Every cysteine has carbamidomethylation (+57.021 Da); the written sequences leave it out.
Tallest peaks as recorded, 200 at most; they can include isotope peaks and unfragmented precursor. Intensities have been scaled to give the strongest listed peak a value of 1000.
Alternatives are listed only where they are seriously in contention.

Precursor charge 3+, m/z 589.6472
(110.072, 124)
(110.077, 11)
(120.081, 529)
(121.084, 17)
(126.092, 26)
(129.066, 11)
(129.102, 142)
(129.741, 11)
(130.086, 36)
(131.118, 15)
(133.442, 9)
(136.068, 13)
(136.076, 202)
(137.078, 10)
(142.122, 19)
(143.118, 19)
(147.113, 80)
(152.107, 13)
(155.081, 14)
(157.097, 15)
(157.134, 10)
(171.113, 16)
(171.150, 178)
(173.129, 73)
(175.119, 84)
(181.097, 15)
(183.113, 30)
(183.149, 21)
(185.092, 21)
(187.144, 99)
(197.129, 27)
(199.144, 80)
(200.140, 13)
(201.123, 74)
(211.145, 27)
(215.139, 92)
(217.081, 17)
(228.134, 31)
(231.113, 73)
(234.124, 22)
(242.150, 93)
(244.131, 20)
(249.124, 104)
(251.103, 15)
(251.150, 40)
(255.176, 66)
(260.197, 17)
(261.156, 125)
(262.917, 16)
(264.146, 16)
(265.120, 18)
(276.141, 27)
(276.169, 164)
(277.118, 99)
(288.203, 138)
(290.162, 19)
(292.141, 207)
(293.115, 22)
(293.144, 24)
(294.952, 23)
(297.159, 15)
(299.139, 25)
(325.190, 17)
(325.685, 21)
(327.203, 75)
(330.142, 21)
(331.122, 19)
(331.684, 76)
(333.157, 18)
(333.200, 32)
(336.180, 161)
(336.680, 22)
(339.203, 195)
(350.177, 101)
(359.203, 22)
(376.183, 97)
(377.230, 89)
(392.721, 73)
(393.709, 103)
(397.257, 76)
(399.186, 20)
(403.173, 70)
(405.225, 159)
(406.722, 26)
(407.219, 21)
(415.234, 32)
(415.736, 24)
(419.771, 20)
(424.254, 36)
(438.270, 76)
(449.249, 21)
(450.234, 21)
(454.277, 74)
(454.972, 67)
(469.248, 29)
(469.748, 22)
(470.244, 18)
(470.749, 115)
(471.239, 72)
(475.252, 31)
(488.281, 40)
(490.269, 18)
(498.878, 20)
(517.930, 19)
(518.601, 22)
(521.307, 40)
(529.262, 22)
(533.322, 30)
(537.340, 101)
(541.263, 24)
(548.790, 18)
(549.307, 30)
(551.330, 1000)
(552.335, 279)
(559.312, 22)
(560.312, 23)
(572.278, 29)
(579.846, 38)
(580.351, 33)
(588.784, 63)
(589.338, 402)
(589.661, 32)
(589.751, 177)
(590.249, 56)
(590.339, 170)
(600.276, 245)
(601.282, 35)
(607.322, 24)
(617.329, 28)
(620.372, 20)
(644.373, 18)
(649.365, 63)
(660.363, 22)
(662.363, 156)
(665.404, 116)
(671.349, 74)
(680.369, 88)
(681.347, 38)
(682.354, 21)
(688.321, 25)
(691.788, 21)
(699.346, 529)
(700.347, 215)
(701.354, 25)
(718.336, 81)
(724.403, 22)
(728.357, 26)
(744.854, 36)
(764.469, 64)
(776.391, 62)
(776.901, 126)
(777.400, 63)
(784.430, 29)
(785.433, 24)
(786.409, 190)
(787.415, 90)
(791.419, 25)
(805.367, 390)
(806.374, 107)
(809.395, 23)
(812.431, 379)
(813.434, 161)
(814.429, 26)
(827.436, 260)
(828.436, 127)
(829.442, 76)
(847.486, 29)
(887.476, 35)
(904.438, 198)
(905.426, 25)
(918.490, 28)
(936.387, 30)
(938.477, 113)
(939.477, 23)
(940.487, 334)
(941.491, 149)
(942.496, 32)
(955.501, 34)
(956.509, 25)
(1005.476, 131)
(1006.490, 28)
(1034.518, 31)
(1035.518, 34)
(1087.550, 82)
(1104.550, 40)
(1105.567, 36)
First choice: [Acetyl]-KYHEVLQFEPGHIK
ID confidence: near certain, 98%
Modifications: acetylation on the N-terminus; Formula: C83H123N21O22; Theoretical neutral mass: 1765.9152 Da; Mass error: +2.6 ppm; Protein's organism: Homo sapiens; Precursor neutral mass: 1765.920 Da; Residues the ladder does not order: Y2-H3
Matched peaks: [(147.11, "y1 +K"), (260.20, "y2 +I"), (397.26, "y3 +H"), (454.28, "y4 +G"), (551.33, "y5 +P"), (276.17, "y5^2"), (680.37, "y6 +E"), (827.44, "y7 +F"), (955.50, "y8 +Q"), (171.11, "b1 +[Acetyl]-K"), (471.24, "b3 +YH"), (600.28, "b4 +E"), (699.35, "b5 +V"), (350.18, "b5^2"), (812.43, "b6 +L"), (406.72, "b6^2"), (940.49, "b7 +Q"), (470.75, "b7^2"), (1087.55, "b8 +F"), (129.10, "y1-H2O"), (130.09, "y1-NH3"), (662.36, "y6-H2O"), (331.68, "y6-H2O^2"), (405.23, "y7-H2O^2"), (938.48, "y8-NH3"), (469.25, "y8-H2O^2"), (143.12, "a1"), (671.35, "a5"), (784.43, "a6"), (155.08, "int(PG)"), (242.15, "int(LQ)"), (249.12, "int(FE-CO)"), (251.15, "int(HI)"), (277.12, "int(FE)"), (292.14, "int(PGH)"), (110.07, "H immonium"), (120.08, "F immonium"), (136.08, "Y immonium"), (121.08, "F immonium+i"), (137.08, "Y immonium+i"), (293.14, "int(PGH)+i"), (469.75, "y8-H2O^2+i"), (552.34, "y5+i"), (601.28, "b4+i"), (700.35, "b5+i"), (701.35, "b5+2i"), (785.43, "a6+i"), (813.43, "b6+i"), (828.44, "y7+i"), (829.44, "y7+2i"), (939.48, "y8-NH3+i"), (941.49, "b7+i"), (942.50, "b7+2i"), (956.51, "y8+i")]

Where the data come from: This sample is of Homo sapiens origin. Protease for the digest: trypsin. How were the ions fragmented? By HCD.